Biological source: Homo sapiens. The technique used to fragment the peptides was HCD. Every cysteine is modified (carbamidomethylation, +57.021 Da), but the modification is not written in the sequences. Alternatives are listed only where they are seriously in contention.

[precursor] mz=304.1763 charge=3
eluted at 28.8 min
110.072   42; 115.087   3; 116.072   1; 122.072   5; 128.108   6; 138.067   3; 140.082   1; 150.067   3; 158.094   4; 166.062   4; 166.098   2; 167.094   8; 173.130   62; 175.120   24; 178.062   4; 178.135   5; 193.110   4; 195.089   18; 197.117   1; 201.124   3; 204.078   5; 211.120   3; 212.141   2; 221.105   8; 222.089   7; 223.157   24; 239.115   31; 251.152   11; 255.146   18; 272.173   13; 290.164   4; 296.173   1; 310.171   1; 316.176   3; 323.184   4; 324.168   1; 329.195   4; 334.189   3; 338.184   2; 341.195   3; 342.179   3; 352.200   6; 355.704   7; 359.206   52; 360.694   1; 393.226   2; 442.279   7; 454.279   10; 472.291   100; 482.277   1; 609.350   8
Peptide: SLTHISPR (confidence 99%)
Modified residues: none
Molecular formula: C39H67N13O12
Calculated monoisotopic mass: 909.5032 Da
Error: +4.2 ppm
Species: Homo sapiens
Neutral mass: 909.507 Da
Stretches of unproven order: S1-L2
Peak assignments: imm(H) 110.072, y1-17 158.094, a2 173.130, y1 175.120, b2 201.124, internal TH-28 211.120, internal TH-18 221.105, internal HI-28 223.157, internal TH 239.115, internal HI 251.152, y2-17 255.146, y2 272.173, y5-18^2+ 296.173, internal LTH-18 334.189, internal HIS 338.184, y3-18 341.195, y3-17 342.179, internal LTH 352.200, y6^2+ 355.704, y3 359.206, y4-18 454.279, y4 472.291, y5 609.350